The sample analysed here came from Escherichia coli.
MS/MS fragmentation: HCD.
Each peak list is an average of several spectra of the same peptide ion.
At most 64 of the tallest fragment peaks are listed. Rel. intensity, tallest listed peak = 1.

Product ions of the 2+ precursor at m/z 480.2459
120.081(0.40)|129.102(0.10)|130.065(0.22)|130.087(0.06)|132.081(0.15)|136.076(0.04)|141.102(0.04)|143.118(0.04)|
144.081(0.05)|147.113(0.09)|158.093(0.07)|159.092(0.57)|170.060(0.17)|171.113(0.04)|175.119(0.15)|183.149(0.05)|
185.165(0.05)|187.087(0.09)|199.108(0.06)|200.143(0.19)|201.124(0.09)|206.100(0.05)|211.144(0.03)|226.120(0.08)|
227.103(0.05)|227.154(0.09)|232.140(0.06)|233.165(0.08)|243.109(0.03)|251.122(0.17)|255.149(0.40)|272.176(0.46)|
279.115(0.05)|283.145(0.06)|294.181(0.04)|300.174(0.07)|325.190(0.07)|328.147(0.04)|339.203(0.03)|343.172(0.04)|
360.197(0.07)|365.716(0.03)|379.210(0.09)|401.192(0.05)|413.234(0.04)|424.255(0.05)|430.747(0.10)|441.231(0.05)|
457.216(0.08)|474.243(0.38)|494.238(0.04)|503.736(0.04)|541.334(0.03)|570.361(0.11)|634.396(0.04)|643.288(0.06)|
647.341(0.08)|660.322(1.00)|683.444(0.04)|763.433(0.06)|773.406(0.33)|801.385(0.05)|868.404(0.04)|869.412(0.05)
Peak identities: 175.119 y1, 232.140 y2, 360.197 y3, 474.243 y4, 660.322 y5, 773.406 y6, 300.174 b2, 158.093 y1-NH3, 343.172 y3-NH3, 457.216 y4-NH3, 272.176 a2, 243.109 internal-NQ, 159.092 imm. W
Putative peptide: WLWNQGR [99%]
Modified residues: none; Bond coverage: 6 of 6; From protein: Serine acetyltransferase (cysE, P0A9D4); Location: 119-125; Organism: Escherichia coli; Stretches of unproven order: none